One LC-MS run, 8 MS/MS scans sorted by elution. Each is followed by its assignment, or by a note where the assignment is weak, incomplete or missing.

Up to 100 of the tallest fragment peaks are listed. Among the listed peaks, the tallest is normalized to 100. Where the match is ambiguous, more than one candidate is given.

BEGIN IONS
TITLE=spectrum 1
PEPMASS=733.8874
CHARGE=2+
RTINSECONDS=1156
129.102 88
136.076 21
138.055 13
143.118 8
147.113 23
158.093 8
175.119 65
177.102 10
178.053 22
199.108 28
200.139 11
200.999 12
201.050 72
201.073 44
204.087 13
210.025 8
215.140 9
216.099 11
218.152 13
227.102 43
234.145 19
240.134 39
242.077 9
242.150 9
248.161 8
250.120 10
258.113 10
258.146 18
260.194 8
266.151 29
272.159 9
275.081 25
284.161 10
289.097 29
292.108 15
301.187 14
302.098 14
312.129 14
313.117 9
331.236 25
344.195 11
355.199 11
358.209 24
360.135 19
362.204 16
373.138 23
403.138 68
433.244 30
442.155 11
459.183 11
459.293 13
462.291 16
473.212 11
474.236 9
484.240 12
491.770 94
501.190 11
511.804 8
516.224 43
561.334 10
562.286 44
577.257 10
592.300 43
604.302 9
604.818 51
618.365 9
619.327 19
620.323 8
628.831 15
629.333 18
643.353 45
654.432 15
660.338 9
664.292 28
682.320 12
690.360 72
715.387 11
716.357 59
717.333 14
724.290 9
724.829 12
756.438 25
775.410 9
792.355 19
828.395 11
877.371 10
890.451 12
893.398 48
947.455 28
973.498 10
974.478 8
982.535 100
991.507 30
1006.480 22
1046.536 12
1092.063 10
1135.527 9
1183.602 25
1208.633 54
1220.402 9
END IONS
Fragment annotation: 158.09 -> y1-NH3; 175.12 -> y1; 240.13 -> b2-H2O; 258.15 -> b2; 355.20 -> b3; 484.24 -> b4; 491.77 -> y8++; 604.82 -> y10++; 643.35 -> y5; 660.34 -> y11-H2O++; 756.44 -> y6; 982.54 -> y8; 1208.63 -> y10
Possible sequences:
1. KEPEPELPENKR via the M+1 peak, probability 0.99

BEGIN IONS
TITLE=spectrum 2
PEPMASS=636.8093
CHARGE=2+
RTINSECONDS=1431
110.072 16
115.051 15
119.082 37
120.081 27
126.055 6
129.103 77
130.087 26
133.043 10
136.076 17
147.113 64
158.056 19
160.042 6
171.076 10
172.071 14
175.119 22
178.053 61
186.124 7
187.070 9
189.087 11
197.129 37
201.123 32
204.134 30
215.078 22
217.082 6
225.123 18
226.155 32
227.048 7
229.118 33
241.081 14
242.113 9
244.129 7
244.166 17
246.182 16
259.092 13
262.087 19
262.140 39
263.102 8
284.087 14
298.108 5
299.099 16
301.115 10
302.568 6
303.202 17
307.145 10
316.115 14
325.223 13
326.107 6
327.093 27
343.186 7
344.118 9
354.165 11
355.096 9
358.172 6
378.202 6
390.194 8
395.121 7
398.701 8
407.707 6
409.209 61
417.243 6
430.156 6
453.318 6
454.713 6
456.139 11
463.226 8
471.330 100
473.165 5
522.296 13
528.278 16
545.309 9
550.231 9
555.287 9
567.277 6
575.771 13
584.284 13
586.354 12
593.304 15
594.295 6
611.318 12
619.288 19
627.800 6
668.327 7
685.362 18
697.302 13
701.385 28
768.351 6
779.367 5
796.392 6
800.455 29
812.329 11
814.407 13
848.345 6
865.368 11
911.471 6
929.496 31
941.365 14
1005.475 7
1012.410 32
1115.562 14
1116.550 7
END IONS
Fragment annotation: 129.10 -> y1-H2O; 130.09 -> y1-NH3; 147.11 -> y1; 158.06 -> b1; 215.08 -> b2; 246.18 -> y2; 316.12 -> int GEE; 325.22 -> int PKV; 326.11 -> b3-H2O; 327.09 -> b3-NH3; 344.12 -> b3; 453.32 -> y4-H2O; 456.14 -> b4-NH3; 471.33 -> y4; 473.17 -> b4; 586.35 -> y5; 627.80 -> precursor-H2O++; 701.39 -> y6; 800.46 -> y7; 929.50 -> y8; 1115.56 -> y10
Possible sequences:
1. [+43.0058]-NGEEVDDPKVK, probability 0.80

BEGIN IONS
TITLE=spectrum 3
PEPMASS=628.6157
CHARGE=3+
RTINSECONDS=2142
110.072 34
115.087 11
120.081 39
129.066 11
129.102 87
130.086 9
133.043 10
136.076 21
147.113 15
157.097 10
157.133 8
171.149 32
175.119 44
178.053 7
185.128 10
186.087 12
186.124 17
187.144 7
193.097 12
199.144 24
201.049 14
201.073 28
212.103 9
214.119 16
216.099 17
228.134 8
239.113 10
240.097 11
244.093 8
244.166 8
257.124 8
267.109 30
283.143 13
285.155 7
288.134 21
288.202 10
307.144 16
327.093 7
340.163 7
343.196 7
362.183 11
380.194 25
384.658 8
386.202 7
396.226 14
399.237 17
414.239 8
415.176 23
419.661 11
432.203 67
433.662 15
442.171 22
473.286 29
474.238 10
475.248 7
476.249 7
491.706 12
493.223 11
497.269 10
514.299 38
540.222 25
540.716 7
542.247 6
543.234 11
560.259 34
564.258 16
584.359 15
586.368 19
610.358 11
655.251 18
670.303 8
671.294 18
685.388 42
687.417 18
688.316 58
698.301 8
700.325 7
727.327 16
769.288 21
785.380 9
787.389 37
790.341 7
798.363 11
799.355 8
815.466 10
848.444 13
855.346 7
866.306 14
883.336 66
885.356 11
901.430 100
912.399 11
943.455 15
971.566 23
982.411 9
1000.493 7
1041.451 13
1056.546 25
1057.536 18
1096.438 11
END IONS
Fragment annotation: 110.07 -> Imm-H; 133.04 -> Imm-C(cam); 175.12 -> y1; 239.11 -> a2; 267.11 -> b2; 362.18 -> b3-H2O; 380.19 -> b3; 415.18 -> y3-NH3; 432.20 -> y3; 433.66 -> b7-NH3++; 442.17 -> b7++; 491.71 -> b8++; 540.22 -> b4; 542.25 -> y4-H2O; 543.23 -> y4-NH3; 560.26 -> y4; 655.25 -> b5; 671.29 -> y5-NH3; 688.32 -> y5; 769.29 -> b6; 787.39 -> y6; 855.35 -> a7; 866.31 -> b7-NH3; 883.34 -> b7; 901.43 -> y7; 982.41 -> b8; 1000.49 -> y8; 1096.44 -> b9
Possible sequences:
1. HEIC[+57.0215]DNNVNVQQPC[+57.0215]R via the M+1 peak, probability 0.99

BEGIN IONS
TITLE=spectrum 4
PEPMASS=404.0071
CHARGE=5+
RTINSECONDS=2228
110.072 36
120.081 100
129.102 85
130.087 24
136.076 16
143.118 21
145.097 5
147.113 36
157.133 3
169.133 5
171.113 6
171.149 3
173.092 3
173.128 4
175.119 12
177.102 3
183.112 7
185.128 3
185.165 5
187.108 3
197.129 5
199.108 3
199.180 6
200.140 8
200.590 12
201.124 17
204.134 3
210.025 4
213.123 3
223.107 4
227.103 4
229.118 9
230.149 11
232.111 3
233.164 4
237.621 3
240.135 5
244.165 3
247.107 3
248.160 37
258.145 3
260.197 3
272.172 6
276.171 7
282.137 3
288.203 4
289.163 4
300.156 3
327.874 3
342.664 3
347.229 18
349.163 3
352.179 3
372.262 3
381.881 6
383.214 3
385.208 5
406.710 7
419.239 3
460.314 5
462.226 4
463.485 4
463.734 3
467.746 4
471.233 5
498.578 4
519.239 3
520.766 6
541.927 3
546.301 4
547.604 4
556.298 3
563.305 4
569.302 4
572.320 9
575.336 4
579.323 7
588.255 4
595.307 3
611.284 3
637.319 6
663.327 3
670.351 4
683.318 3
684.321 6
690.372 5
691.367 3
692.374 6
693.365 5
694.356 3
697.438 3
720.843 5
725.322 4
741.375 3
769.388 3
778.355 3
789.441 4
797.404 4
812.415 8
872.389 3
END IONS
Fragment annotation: 110.07 -> Imm-H; 120.08 -> Imm-F; 129.10 -> y1-H2O; 130.09 -> y1-NH3; 147.11 -> y1; 173.13 -> int VT-CO; 183.11 -> int VT-H2O; 199.11 -> int PE-CO; 201.12 -> int VT; 227.10 -> int PE; 229.12 -> int DL; 230.15 -> y2-H2O; 240.14 -> int KE-H2O; 248.16 -> y2; 258.15 -> int KE; 276.17 -> b2; 347.23 -> y3; 381.88 -> y10+++; 460.31 -> y4; 519.24 -> b13+++; 572.32 -> y10++; 575.34 -> y5; 663.33 -> b11++; 684.32 -> int PEKVDD; 690.37 -> y6; 720.84 -> b12++; 778.36 -> b13++; 789.44 -> y7; 872.39 -> b7
Possible sequences:
1. FKENSEHPEKVDDLVTK via the M+1 peak, probability 0.99

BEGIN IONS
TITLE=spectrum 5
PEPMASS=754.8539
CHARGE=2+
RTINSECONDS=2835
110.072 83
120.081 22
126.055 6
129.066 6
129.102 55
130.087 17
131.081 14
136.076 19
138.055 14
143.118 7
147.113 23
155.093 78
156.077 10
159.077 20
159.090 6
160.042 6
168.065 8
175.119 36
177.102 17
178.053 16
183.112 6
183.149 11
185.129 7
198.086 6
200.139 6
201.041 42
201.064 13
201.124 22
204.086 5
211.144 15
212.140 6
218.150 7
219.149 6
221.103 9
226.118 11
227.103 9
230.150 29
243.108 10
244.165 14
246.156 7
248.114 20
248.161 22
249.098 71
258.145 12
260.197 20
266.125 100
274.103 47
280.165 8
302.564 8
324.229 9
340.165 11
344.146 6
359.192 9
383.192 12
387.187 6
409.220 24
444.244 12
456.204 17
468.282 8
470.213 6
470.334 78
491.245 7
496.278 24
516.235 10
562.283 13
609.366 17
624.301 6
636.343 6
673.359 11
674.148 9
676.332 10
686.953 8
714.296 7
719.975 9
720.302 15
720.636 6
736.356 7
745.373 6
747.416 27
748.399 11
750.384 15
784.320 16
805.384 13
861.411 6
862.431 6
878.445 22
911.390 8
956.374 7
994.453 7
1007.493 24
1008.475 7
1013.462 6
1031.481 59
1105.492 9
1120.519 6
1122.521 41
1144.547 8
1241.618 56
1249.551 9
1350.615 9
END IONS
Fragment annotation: 131.08 -> a2; 136.08 -> Imm-Y; 159.08 -> b2; 175.12 -> y1; 246.16 -> y2; 274.10 -> b3; 359.19 -> a4; 387.19 -> b4; 409.22 -> y3; 636.34 -> y5; 750.38 -> y6; 861.41 -> y7-NH3; 878.45 -> y7; 1007.49 -> y8; 1105.49 -> y9-NH3; 1122.52 -> y9; 1350.62 -> y11
Possible sequences:
1. SADIDEQNNIYAR, probability 0.99

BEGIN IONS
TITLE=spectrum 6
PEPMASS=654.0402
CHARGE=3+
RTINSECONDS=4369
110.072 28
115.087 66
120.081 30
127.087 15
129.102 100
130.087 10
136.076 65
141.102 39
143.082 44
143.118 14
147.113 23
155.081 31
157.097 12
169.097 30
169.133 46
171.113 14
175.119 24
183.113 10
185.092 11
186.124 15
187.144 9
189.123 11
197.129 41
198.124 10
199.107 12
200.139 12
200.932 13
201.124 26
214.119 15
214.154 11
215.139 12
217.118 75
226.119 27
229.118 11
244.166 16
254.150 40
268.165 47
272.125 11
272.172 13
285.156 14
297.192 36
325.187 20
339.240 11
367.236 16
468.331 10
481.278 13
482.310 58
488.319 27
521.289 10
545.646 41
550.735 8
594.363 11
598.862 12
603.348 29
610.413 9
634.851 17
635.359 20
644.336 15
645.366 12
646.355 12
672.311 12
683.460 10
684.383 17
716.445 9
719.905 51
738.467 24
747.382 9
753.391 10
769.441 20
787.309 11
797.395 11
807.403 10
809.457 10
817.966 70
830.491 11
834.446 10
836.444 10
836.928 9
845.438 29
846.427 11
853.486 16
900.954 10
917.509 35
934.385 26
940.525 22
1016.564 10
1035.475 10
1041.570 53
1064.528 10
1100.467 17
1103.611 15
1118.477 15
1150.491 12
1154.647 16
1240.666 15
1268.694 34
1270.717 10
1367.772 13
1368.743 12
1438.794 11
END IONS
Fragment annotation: 129.10 -> a2; 157.10 -> b2; 175.12 -> y1; 226.12 -> int GPA; 254.15 -> b3; 268.17 -> int APV; 272.17 -> y2; 285.16 -> int AVN; 297.19 -> y5-NH3++; 325.19 -> b4; 339.24 -> int KPL; 367.24 -> int PVAV; 481.28 -> int PVAVN; 482.31 -> y4; 521.29 -> y9++; 594.36 -> int PVAVNI; 610.41 -> y5; 634.85 -> y11++; 684.38 -> y12++; 719.91 -> y13++; 738.47 -> y6; 769.44 -> y14++; 809.46 -> y15-NH3++; 817.97 -> y15++; 853.49 -> y7; 940.53 -> y8; 1041.57 -> y9; 1154.65 -> y10; 1268.69 -> y11; 1367.77 -> y12; 1438.79 -> y13
Possible sequences:
1. VGPAPVAVNITSDQKPLPR via the M+1 peak, probability 0.99

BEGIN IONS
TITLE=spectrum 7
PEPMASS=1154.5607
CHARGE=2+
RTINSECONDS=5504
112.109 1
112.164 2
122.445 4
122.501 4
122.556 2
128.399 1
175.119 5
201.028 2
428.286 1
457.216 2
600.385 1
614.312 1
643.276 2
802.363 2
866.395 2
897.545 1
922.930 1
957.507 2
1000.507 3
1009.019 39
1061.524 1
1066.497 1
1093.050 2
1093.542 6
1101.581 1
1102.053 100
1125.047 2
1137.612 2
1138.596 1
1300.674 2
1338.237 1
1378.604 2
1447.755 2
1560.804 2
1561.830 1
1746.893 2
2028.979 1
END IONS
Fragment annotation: 175.12 -> y1; 457.22 -> b4; 600.39 -> y5; 643.28 -> b6; 1061.52 -> y16++; 1066.50 -> b9
Possible sequences:
1. ADNRGELFYYM[+57.0215]YQQILAR, probability 0.40

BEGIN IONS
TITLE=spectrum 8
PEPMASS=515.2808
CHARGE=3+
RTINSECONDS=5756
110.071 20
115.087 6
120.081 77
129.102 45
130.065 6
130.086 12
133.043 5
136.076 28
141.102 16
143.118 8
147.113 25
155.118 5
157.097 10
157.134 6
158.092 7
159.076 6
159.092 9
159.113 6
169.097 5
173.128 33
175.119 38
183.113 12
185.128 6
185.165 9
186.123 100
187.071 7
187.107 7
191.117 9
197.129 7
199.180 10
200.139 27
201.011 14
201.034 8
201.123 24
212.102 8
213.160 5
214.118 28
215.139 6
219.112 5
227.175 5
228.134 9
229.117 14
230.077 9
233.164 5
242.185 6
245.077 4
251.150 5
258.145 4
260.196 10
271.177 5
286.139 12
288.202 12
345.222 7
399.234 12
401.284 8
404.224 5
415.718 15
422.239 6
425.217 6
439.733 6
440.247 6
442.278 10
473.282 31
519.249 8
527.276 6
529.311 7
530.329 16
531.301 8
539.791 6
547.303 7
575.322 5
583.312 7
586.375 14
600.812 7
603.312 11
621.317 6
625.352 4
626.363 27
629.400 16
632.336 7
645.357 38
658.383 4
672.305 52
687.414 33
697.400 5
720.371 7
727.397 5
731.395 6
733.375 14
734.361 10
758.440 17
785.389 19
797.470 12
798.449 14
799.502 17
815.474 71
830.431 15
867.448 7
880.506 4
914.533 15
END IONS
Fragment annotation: 136.08 -> Imm-Y; 158.09 -> y1-NH3; 175.12 -> y1; 345.22 -> y3; 422.24 -> b4-H2O; 440.25 -> b4; 442.28 -> y4; 529.31 -> y5; 575.32 -> a5; 603.31 -> b5; 626.36 -> y6; 697.40 -> y7; 734.36 -> b6
Possible sequences:
1. [+57.0215]-APTLYMIAPSPAVR, probability 0.35

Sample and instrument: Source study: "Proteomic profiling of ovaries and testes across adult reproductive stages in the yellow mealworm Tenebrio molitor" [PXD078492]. This sample is of Tenebrio molitor origin. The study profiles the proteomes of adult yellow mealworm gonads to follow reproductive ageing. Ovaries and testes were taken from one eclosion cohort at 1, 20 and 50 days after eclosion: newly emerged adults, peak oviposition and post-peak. Gonad proteins digested to peptides; EASY-nLC 1200 with C18 trap and 15 cm analytical column, 120-min gradient, Q Exactive HF, data-dependent acquisition. Sample details: material: ovary; time: 1 days post-eclosion. Peptides were generated by digestion with trypsin. The instrument was Q Exactive HF, and the fragmentation method was HCD.